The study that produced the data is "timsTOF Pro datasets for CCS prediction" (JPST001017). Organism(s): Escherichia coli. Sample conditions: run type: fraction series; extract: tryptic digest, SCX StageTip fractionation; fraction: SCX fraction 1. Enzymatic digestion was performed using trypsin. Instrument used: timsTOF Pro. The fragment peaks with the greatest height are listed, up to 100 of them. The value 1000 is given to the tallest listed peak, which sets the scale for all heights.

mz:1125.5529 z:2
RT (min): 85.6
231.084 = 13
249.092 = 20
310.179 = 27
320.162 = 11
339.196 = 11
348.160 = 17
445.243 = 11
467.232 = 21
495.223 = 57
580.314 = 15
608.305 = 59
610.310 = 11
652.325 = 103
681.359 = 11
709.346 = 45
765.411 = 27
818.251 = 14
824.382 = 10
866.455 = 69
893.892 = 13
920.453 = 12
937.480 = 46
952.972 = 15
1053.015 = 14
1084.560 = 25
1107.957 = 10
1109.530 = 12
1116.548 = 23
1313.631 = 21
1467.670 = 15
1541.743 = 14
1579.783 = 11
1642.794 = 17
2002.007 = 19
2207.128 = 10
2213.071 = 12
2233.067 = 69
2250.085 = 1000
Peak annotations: 231.08: b2-H2O, 249.09: b2, 310.18: y2, 320.16: a3, 348.16: b3, 467.23: a4, 495.22: b4, 580.31: a5, 608.31: b5, 652.33: y5, 681.36: a6, 709.35: b6, 765.41: y6, 824.38: b7, 866.46: y7, 937.48: b8, 1084.56: y9, 1116.55: prec-H2O++, 1313.63: b11, 1467.67: b13-H2O, 1541.74: y13, 1642.79: y14, 2002.01: y17, 2250.09: prec
Putative peptide: M[Oxidation]TVFITDLNDFATINEVYK [0.99]
Modifications: oxidation on M1
Calculated monoisotopic mass: 2249.0926 Da
Backbone bonds with an ion: 13 of 18
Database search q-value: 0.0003
Protein match: Putative reactive intermediate deaminase TdcF (tdcF, P0AGL2)
Protein positions: 74-92
Taxon: Escherichia coli
Precursor neutral mass: 2249.091 Da
Order not shown by the fragments: M1-T2, N9-D10, N15-V17, Y18-K19